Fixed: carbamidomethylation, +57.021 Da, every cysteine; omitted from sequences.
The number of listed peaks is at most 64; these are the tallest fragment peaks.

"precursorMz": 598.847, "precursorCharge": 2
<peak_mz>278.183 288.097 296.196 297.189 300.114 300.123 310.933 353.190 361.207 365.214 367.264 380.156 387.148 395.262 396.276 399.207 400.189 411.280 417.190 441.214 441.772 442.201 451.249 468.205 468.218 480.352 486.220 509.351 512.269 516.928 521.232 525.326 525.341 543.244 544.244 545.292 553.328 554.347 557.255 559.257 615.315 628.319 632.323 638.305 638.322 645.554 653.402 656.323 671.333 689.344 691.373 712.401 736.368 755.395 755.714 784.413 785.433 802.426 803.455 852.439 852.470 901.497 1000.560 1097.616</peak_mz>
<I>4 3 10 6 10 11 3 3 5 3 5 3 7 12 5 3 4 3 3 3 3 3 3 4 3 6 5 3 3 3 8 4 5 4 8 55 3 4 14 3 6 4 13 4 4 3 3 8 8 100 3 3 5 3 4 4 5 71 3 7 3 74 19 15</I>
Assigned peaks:
m/z 361.21: y3
m/z 545.29: y5
m/z 632.32: y6
m/z 689.34: y7
m/z 802.43: y8
m/z 901.50: y9
m/z 451.25: y9^2
m/z 1000.56: y10
m/z 1097.62: y11
m/z 296.20: b3
m/z 395.26: b4
m/z 671.33: y7-H2O
m/z 784.41: y8-H2O
m/z 278.18: b3-H2O
m/z 387.15: int. SPSD
Possible sequences:
  VPVVLGSPSDVK | firm
Modifications: none
Backbone bonds with an ion: 8 of 11
Order taken from the database: P8-S9, D10-K12

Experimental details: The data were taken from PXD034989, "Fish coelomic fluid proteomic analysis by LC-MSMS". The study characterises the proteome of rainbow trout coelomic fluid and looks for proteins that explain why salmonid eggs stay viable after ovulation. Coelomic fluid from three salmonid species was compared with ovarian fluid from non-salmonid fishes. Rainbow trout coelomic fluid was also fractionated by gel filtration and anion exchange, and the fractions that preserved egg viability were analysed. Digestion was done with trypsin. Instrument used: timsTOF Pro.